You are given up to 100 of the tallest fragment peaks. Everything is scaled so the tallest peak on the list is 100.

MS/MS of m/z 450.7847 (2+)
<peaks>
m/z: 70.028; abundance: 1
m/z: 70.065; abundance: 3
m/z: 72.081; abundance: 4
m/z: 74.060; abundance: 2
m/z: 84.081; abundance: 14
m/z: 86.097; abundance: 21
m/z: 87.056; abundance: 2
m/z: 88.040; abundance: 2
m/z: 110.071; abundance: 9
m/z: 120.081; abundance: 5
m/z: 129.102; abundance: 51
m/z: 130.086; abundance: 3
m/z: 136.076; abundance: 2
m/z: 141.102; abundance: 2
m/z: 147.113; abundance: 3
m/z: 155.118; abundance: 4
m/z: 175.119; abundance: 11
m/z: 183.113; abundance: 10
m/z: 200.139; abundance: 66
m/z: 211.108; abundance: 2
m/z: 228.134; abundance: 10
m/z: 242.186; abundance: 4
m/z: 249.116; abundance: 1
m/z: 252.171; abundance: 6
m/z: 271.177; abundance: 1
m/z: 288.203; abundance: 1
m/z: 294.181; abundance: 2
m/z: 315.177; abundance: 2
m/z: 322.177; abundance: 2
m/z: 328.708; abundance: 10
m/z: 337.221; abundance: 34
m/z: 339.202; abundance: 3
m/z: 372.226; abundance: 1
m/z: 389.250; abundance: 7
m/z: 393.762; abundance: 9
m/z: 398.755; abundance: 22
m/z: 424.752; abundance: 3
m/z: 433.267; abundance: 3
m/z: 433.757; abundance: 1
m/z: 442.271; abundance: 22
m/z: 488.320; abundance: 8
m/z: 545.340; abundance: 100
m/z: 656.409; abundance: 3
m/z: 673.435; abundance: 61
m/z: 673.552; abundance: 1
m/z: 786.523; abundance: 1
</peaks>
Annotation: V immonium (72.081), T immonium (74.060), K-NH3 immonium (84.081), L/I immonium (86.097), a1 (87.056), y1 (175.119), a2 (200.139), b2-NH3 (211.108), b2 (228.134), int LK (242.186), y2-NH3 (271.177), y2 (288.203), y6-NH3(2+) (328.708), y6(2+) (337.221), b3-NH3 (339.202), y3-NH3 (372.226), y3 (389.250), y7(2+) (393.762), prec-NH3(2+) (442.271), y4 (488.320), y5 (545.340), y6-NH3 (656.409), y6 (673.435), y7 (786.523)
Best candidate: NLKGVTIR (near certain, 99%)
Modifications: none | Theoretical neutral mass: 899.5553 Da | Mass error: -0.4 ppm | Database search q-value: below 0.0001 | Measured neutral mass: 899.555 Da | Residues whose order the peaks leave open: none

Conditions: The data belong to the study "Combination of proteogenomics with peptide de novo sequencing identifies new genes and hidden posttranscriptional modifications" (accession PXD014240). The sample under study is from Sordaria macrospora. Sample details: strain: R19027 (wild type); genotype: wild type; genome: PRJNA391581; material: mycelium; time: 7 days; medium: BMM liquid medium; method: trypsin digestion, pH 8. Protease for the digest: trypsin.